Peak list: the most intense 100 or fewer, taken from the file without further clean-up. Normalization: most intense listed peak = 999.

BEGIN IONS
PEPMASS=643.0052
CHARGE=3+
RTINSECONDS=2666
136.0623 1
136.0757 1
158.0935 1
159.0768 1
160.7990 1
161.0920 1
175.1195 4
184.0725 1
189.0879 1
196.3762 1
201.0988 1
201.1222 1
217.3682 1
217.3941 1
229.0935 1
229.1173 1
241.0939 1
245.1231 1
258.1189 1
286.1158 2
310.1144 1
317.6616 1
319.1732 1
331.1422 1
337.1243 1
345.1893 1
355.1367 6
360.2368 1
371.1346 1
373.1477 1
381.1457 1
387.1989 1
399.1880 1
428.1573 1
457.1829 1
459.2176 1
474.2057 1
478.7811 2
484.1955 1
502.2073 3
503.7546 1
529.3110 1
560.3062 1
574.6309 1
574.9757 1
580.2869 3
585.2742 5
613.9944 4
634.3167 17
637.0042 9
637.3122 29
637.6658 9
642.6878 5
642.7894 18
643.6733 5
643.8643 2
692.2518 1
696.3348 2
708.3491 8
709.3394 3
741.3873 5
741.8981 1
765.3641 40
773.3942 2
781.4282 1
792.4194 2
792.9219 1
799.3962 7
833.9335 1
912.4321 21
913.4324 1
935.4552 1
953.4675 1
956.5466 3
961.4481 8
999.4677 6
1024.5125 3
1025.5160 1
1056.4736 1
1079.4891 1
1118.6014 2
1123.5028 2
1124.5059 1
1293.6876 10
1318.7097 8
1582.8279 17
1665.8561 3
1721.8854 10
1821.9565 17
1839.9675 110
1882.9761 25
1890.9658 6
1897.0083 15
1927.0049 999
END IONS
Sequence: STRTYSLGSALRPSTSRS [0.60]; or another sequence or form [0.40]
Neutral mass: 1925.994 Da
Labelled peaks:
m/z 136.0757: immonium Y
m/z 161.0920: a2
m/z 189.0879: b2
m/z 245.1231: y2-NH3
m/z 317.6616: y6++
m/z 345.1893: b3
m/z 387.1989: y7-NH3++
m/z 503.7546: b10-H2O++
m/z 613.9944: y17+++
m/z 634.3167: y6
m/z 637.0042: parent-H2O+++
m/z 696.3348: b6
m/z 741.3873: y14++
m/z 773.3942: y7-NH3
m/z 935.4552: b9-H2O
m/z 953.4675: b9
m/z 1024.5125: b10
m/z 1025.5160: b10 isotope
m/z 1118.6014: y11
m/z 1293.6876: b12
m/z 1318.7097: y13
m/z 1582.8279: y15
m/z 1665.8561: b16
m/z 1721.8854: y16-NH3
m/z 1821.9565: b17
m/z 1839.9675: y17
m/z 1927.0049: parent

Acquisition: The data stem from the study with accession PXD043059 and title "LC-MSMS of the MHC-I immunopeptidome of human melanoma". Sample species: Homo sapiens. Experimental condition: extract: MHC class I immunoprecipitated peptides. No protease was used to prepare these peptides. The mass spectrometer used for acquisition was orbitrap.